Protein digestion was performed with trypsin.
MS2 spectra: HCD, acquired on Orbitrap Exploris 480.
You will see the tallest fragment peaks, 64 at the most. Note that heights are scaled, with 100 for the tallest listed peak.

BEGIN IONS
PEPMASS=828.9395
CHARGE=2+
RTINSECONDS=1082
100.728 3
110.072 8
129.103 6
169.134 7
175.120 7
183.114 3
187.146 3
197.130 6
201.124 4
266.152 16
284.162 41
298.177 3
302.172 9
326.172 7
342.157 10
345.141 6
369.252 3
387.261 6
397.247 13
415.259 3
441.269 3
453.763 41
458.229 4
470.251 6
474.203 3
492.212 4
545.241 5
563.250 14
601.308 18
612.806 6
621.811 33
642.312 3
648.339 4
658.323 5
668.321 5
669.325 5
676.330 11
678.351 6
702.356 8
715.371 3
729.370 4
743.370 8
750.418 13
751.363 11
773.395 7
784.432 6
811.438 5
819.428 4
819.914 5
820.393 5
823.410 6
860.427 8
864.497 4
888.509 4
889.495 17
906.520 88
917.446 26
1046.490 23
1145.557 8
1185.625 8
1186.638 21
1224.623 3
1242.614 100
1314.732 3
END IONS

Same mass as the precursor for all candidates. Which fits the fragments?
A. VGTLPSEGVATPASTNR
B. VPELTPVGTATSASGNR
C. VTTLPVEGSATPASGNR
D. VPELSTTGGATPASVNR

Choose C, VTTLPVEGSATPASGNR. Matched fragment ions of the b and y series: 1 for A, 4 for B, 14 for C and 3 for D.

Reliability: 0.99
Fragment matches:
175.120 → y1
601.308 → y6
702.356 → y7
773.395 → y8
860.427 → y9
917.446 → y10
1046.490 → y11
1145.557 → y12
1242.614 → y13
621.811 → y13 2+
678.351 → y14 2+
201.124 → b2
302.172 → b3
415.259 → b4
612.806 → y13-H2O 2+
183.114 → b2-H2O
284.162 → b3-H2O
397.247 → b4-H2O
387.261 → a4
169.134 → internal PV-CO
197.130 → internal PV
326.172 → internal PVE
345.141 → internal EGSA